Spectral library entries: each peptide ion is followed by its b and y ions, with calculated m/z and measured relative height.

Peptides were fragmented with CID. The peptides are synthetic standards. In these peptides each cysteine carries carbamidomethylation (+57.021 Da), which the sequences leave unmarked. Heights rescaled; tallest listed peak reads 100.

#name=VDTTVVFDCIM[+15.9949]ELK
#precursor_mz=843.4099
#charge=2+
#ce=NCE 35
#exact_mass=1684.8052
m/z	интенсивность	отнесение
389.239	21	y3
417.198	7	b4
462.712	3	y7^2
516.266	21	b5
536.275	14	y4
585.780	14	y9^2
615.335	34	b6
635.315	7	y10^2
649.359	14	y5
685.838	7	y11^2
736.362	14	y12^2
762.403	21	b7
793.876	10	y13^2
809.390	17	y6
877.430	10	b8
924.417	41	y7
1037.461	7	b9
1071.485	69	y8
1150.545	3	b10
1170.553	100	y9
1269.622	10	y10
1297.580	45	b11
1426.623	14	b12
1539.707	17	b13

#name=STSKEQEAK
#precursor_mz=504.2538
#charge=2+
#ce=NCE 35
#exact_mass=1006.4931
m/z	интенсивность	отнесение
147.113	6	y1
189.087	10	b2
218.150	61	y2
276.119	2	b3
347.193	5	y3
366.698	6	y6^2
395.682	3	b7^2
404.214	6	b4
410.214	100	y7^2
431.201	3	b8^2
460.738	23	y8^2
475.251	25	y4
533.257	13	b5
604.294	54	y5
661.315	6	b6
732.389	23	y6
790.358	65	b7
819.421	51	y7
861.395	19	b8

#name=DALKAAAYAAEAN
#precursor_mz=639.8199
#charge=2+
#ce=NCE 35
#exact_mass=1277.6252
m/z	интенсивность	отнесение
187.071	2	b2
204.098	3	y2
300.155	4	b3
333.140	7	y3
404.178	12	y4
428.250	4	b4
438.235	5	b9^2
473.753	17	b10^2
475.215	25	y5
499.287	6	b5
538.275	100	b11^2
546.788	8	y11^2
570.325	33	b6
573.793	81	b12^2
582.306	6	y12^2
641.362	2	b7
709.315	13	y7
780.352	5	y8
804.425	72	b8
851.389	5	y9
875.462	44	b9
946.499	33	b10
979.484	3	y10
1075.542	18	b11
1146.579	7	b12